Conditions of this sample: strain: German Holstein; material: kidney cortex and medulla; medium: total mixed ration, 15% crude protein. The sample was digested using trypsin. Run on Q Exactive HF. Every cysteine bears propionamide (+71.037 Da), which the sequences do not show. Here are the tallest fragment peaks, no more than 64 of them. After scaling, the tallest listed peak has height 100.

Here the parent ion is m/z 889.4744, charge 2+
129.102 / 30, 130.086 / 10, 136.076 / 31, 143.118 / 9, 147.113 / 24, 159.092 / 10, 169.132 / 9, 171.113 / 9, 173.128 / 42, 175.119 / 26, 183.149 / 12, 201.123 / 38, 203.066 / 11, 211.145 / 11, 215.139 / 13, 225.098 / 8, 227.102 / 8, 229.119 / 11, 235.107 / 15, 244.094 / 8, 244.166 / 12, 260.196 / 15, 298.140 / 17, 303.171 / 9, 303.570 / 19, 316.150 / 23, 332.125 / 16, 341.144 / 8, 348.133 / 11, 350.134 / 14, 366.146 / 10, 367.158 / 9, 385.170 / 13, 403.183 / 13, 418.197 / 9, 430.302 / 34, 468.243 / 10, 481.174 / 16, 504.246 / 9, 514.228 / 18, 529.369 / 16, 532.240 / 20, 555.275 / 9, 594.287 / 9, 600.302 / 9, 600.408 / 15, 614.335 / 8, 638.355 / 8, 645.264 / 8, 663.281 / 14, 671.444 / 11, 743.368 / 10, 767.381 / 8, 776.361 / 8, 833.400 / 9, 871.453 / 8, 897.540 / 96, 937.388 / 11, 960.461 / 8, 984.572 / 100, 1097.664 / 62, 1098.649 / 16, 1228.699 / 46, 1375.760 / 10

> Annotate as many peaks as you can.
147.113 is y1 +K; 260.196 is y2 +L; 430.302 is y4 +GL; 529.369 is y5 +V; 600.408 is y6 +A; 671.444 is y7 +A; 897.540 is y9 +PE; 984.572 is y10 +S; 1097.664 is y11 +L; 1228.699 is y12 +M; 1375.760 is y13 +F; 201.123 is b2 +SL; 316.150 is b3 +D; 403.183 is b4 +S; 129.102 is y1-H2O; 130.086 is y1-NH3; 298.140 is b3-H2O; 385.170 is b4-H2O; 532.240 is b5-H2O; 663.281 is b6-H2O; 776.361 is b7-H2O; 173.128 is a2; 143.118 is AV-CO internal; 171.113 is AV internal; 203.066 is DS internal; 227.102 is PE internal; 229.119 is LD internal; 235.107 is SF internal; 332.125 is DSF-H2O internal; 350.134 is DSF internal; 366.146 is SFM internal; 468.243 is PEAAV internal; 481.174 is DSFM internal

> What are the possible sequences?
SLDSFMLSPEAAVGLLK
Probability: 99%

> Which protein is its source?
Transportin-3 (TNPO3, A5D7C4), residues 547 to 563.

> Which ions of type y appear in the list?
y1, y2, y4, y5, y6, y7, y9, y10, y11, y12 and y13.

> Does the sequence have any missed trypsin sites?
No missed cleavages.

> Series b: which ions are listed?
b2, b3 and b4.